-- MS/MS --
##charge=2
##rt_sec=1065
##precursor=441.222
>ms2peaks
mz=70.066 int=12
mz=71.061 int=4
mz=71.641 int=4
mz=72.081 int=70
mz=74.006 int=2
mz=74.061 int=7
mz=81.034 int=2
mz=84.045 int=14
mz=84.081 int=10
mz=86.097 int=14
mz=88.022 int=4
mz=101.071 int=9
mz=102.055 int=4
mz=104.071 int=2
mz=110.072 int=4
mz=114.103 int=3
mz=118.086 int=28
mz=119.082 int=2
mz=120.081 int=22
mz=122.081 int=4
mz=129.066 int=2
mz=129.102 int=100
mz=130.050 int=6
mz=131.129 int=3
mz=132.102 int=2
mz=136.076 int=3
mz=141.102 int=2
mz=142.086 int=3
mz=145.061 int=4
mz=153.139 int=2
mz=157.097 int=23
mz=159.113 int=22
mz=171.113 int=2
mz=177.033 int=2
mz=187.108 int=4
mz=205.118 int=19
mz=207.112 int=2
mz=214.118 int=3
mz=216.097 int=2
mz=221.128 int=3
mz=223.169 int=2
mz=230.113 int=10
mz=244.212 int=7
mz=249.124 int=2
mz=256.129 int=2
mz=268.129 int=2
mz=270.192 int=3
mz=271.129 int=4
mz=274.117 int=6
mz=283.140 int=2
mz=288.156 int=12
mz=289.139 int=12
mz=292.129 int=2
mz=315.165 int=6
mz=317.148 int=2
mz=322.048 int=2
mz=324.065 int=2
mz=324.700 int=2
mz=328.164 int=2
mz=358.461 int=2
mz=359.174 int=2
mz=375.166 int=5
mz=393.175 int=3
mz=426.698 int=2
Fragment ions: {"y1+ +V": 118.086, "y2+ +S": 205.118, "b2+ +GV": 157.097, "b3+ +G": 214.118, "y2-H2O+": 187.108, "y3-H2O+": 315.165, "b4-H2O+": 283.140, "a2+": 129.102, "internal GS": 145.061, "internal QS": 216.097, "internal FT-CO": 221.128, "internal TQ": 230.113, "internal FT": 249.124, "internal GSF-H2O": 274.117, "internal GSF": 292.129, "internal TQS": 317.148, "internal GSFT": 393.175, "imm(V)": 72.081, "imm(T)": 74.061, "imm(Q-NH3)": 84.045, "imm(Q)": 101.071, "imm(F)": 120.081}
Hits:
1. GVGSFTQSV [moderate]

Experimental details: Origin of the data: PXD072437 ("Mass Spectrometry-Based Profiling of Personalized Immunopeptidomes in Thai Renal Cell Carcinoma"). The biological source of the sample is Homo sapiens. Immunopeptidomes of renal cell carcinoma tumours from 13 patients were profiled to find tumour-specific HLA class I ligands and neoantigens. Patient exome sequencing gave personalised protein databases. Peptides were identified by database search and de novo sequencing, and each tumour's peptides were fractionated and run as a fraction series. The peptides were not produced by a protease digestion step. The instrument was Q Exactive HF.